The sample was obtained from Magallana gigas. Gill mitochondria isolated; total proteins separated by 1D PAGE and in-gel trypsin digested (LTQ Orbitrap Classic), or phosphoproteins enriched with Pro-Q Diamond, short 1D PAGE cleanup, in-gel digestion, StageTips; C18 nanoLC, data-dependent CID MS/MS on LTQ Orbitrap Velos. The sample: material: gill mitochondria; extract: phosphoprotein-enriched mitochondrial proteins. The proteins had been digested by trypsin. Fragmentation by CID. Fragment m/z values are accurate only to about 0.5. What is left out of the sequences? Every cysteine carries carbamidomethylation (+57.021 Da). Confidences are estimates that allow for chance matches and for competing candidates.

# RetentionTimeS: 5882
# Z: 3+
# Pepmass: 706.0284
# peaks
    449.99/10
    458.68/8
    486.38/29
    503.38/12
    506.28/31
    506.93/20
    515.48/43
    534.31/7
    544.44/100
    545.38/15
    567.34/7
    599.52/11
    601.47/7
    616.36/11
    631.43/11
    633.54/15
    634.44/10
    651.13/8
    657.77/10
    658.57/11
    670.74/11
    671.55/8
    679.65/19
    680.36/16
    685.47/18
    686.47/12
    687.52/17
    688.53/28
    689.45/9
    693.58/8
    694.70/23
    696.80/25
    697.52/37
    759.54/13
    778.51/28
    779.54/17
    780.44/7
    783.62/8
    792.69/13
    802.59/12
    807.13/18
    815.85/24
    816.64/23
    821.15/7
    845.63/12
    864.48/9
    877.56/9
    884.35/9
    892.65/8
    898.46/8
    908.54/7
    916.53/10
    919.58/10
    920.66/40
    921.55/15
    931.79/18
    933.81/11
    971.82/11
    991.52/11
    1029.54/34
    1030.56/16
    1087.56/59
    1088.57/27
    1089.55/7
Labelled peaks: 486.38: y4+, 919.58: y7+, 1087.56: y9+, 544.44: y9++, 916.53: b8+, 458.68: b8++, 1029.54: b9+, 515.48: b9++, 679.65: b12++, 815.85: b14++, 864.48: b15++, 920.66: b16++, 971.82: b17++, 898.46: b8-H2O+, 506.28: b9-H2O++, 599.52: y5+ or b11++, 759.54: y6+ or b13++, 1030.56: b9+ isotope, 1088.57: y9+ isotope
Peptide: SRPTLMETLPACCLPITR (prob. 0.99)
Elemental formula: C89H154N26O27S3; Monoisotopic mass: 2115.0639 Da; Mass error: -0.2 ppm; Share of listed intensity explained: 45%; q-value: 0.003; Cleavage: one end was not made by the enzyme; Stretches of unproven order: S1-T8, P10-A11, C13-L14